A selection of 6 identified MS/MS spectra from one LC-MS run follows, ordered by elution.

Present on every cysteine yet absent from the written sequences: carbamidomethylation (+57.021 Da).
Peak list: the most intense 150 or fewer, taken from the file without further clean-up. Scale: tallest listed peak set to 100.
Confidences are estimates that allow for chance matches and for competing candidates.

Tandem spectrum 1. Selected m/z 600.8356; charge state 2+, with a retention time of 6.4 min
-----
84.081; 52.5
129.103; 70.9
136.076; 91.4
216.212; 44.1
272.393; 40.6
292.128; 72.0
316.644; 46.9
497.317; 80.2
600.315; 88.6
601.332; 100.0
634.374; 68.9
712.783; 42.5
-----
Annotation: 136.076 = Y immonium | 497.317 = y4 | 292.128 = b2 | 129.103 = y1-H2O | 634.374 = y5 | 84.081 = K-NH3 immonium
Sequences that fit:
1. YQFKHPRPK [90%]
Source protein: 1,4-alpha-glucan-branching enzyme (ASPBRDRAFT_165825, A0A1L9UZT2) | Neutral mass: 1199.657 Da

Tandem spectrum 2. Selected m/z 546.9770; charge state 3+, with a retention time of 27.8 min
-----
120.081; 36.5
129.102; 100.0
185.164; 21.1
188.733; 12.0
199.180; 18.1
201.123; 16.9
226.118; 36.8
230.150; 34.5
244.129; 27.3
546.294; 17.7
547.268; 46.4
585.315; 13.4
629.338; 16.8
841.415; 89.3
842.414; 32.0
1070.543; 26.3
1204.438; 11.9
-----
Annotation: 841.415 = y7 | 226.118 = b3-H2O | 230.150 = internal TK | 842.414 = y7 isotope | 244.129 = b3 | 201.123 = internal VT | 629.338 = y5 | 585.315 = y10(2+)
Sequences that fit:
1. GSVLIVTKPDQTQPR [90%]
Source protein: PhoD-like phosphatase domain-containing protein (ASPBRDRAFT_54107, A0A1L9UR14) | Neutral mass: 1637.909 Da

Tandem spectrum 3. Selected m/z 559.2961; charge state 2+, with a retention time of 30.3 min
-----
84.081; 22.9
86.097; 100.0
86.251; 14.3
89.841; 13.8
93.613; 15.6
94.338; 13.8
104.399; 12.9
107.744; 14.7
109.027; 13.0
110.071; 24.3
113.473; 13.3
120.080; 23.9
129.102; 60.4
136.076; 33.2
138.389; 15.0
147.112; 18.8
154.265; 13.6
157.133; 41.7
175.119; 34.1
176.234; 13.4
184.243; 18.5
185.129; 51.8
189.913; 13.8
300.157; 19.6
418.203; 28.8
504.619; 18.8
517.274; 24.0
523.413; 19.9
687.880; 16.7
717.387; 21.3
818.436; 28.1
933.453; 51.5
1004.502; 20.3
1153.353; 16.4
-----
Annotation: 86.097 = L/I immonium | 185.129 = b2 | 933.453 = y9 | 157.133 = a2 | 175.119 = y1 | 418.203 = y4 | 818.436 = y8 | 517.274 = y5 | 717.387 = y7 | 1004.502 = y10 | 300.157 = b3
Sequences that fit:
1. LADTSLVGGER [99%]
Source protein: C-CAP/cofactor C-like domain-containing protein (ASPBRDRAFT_55307, A0A1L9UKA2) | Neutral mass: 1116.578 Da

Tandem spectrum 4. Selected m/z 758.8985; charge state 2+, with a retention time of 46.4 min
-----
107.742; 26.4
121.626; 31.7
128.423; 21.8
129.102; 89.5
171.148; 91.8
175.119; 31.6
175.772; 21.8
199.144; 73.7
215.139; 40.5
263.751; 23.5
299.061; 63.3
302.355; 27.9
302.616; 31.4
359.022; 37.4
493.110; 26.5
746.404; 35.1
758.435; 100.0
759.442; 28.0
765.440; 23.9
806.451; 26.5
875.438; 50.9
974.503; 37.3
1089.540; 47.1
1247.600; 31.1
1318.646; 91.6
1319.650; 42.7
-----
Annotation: 171.148 = a2 | 1318.646 = y12 | 199.144 = b2 | 875.438 = y7 | 1089.540 = y9 | 1319.650 = y12 isotope | 215.139 = internal LT | 974.503 = y8 | 746.404 = y6 | 175.119 = y1 | 1247.600 = y11
Sequences that fit:
1. VVASADVELTVEER [99%]
Source protein: 14-3-3 domain-containing protein (ASPBRDRAFT_123840, A0A1L9UM95) | Neutral mass: 1515.782 Da

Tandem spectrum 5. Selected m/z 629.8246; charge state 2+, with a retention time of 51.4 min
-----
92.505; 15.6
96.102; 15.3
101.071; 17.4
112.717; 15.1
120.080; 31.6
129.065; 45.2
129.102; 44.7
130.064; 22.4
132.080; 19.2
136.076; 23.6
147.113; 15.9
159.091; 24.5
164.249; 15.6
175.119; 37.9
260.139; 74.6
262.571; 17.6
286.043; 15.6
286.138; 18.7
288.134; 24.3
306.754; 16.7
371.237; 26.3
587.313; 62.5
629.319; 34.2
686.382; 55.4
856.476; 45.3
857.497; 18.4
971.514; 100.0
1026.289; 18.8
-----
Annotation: 971.514 = y9 | 260.139 = a2 | 587.313 = y5 | 686.382 = y6 | 175.119 = y1 | 371.237 = y3 | 159.091 = W immonium | 288.134 = b2 | 286.138 = internal DGL
Sequences that fit:
1. TWDGLVSEPVR [99%]
Source protein: BSD domain-containing protein (ASPBRDRAFT_278438, A0A1L9UCQ2) | Neutral mass: 1257.635 Da

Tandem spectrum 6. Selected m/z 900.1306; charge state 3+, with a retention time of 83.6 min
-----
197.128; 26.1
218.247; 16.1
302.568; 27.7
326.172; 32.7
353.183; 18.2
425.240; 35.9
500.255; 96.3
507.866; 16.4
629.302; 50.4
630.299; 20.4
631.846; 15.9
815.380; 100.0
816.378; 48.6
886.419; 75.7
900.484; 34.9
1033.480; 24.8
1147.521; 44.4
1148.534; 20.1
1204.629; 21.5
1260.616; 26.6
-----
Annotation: 815.380 = y7 | 500.255 = y5 | 886.419 = y8 | 629.302 = y6 | 816.378 = y7 isotope | 1147.521 = y10 | 425.240 = internal VPVE | 326.172 = internal PVE | 1260.616 = y11 | 197.128 = internal VP | 1033.480 = y9 | 630.299 = y6 isotope | 1148.534 = y10 isotope
Sequences that fit:
1. GVPVEVVDSLKDTVINFAWEPNGGR [90%]
Source protein: Eukaryotic translation initiation factor 3 subunit B (PRT1, A0A1L9UT52) | Neutral mass: 2697.370 Da

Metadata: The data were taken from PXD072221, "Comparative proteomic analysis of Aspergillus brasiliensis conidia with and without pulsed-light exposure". Sampled organism(s): Aspergillus brasiliensis CBS 101740. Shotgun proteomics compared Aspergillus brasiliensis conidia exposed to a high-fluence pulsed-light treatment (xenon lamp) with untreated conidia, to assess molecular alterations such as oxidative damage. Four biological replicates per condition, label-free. Recorded for this sample: strain: CBS 101740; material: conidia; treatment: pulsed light; dose: 1.24 J/cm2. Digestion was done with trypsin. MS/MS acquired on Q Exactive HF.